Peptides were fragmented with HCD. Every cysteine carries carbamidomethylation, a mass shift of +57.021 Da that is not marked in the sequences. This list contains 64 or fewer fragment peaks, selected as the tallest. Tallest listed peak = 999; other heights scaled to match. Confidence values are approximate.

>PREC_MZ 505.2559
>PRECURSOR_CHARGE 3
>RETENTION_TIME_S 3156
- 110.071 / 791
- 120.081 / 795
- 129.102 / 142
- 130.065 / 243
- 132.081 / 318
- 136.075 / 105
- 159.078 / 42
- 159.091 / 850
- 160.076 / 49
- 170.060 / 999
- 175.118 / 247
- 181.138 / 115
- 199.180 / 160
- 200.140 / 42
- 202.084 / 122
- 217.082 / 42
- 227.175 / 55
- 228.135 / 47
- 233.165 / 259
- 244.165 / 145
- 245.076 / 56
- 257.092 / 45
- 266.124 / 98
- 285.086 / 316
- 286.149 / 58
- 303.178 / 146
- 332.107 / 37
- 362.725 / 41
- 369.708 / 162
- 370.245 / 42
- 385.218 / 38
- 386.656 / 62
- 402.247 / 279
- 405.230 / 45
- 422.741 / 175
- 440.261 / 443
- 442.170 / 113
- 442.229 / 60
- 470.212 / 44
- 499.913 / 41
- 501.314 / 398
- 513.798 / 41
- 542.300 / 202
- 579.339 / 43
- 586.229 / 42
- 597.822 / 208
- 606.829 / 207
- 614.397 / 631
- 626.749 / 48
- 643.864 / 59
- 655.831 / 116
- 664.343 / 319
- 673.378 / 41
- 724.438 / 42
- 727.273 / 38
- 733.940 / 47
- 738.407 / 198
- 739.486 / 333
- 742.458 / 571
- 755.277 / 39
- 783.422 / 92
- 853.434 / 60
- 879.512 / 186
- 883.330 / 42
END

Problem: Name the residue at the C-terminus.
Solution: Arginine, written R.

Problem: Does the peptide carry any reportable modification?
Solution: No, none.

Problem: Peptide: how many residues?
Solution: It has 12 residues.

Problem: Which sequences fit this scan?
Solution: WDEGFHQLVVQR [secure]

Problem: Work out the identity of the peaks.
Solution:
mz,ion
175.118,y1
303.178,y2
402.247,y3
501.314,y4
614.397,y5
742.458,y6
879.512,y7
440.261,y7(2+)
513.798,y8(2+)
542.300,y9(2+)
606.829,y10(2+)
664.343,y11(2+)
386.656,b6(2+)
286.149,y2-NH3
385.218,y3-NH3
597.822,y10-H2O(2+)
655.831,y11-NH3(2+)
883.330,b7-NH3
442.170,b7-NH3(2+)
200.140,int. VQ-CO
217.082,int. DE-CO
228.135,int. VQ
245.076,int. DE
266.124,int. HQ
470.212,int. GFHQ
110.071,H immonium
120.081,F immonium
159.091,W immonium

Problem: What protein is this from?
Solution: Mannosyl-oligosaccharide glucosidase (MOGS, Q13724), residues 450 to 461.

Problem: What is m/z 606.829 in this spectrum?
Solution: That's y10(2+) at m/z 606.829, in other words the last 10 residues (EGFHQLVVQR), charge 2+.

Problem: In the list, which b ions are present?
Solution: b6.